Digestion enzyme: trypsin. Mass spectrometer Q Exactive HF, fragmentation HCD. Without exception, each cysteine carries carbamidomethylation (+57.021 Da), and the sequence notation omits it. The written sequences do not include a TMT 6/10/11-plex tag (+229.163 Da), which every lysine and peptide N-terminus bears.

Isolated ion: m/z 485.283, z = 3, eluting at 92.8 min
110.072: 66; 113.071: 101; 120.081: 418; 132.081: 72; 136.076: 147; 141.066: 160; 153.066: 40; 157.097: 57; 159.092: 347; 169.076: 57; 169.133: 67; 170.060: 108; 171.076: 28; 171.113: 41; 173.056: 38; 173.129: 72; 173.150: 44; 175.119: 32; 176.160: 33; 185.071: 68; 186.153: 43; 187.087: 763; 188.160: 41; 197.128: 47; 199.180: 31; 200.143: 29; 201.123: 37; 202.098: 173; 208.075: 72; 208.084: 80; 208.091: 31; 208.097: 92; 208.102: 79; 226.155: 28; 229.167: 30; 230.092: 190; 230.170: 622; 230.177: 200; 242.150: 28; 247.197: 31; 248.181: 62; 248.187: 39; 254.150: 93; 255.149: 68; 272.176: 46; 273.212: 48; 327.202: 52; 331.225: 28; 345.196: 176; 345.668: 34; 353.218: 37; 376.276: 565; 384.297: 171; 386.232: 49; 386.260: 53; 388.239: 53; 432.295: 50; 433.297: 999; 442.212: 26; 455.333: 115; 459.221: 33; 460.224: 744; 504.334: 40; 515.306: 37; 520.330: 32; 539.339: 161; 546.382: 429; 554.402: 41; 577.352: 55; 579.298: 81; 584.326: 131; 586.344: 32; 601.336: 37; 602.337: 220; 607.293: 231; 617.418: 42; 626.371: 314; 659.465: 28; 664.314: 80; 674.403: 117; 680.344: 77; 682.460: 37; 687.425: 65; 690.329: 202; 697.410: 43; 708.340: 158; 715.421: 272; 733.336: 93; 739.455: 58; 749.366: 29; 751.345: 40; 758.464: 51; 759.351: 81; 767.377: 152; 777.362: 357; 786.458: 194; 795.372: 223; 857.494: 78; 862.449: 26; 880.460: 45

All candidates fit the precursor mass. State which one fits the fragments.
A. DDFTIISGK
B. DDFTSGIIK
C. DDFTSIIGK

C, DDFTSIIGK. b and y ions matched in the spectrum: 7 for A, 7 for B and 9 for C.

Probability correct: 0.99
Matched peaks: {"433.30": "y2", "460.22": "b2", "230.17": "tag ion", "376.28": "y1", "546.38": "y3", "120.08": "Imm-F", "777.36": "b5-H2O", "607.29": "b3", "795.37": "b5", "690.33": "b4-H2O", "345.20": "b1", "708.34": "b4", "767.38": "a5", "579.30": "a3", "680.34": "a4", "659.47": "y4", "442.21": "b2-H2O"}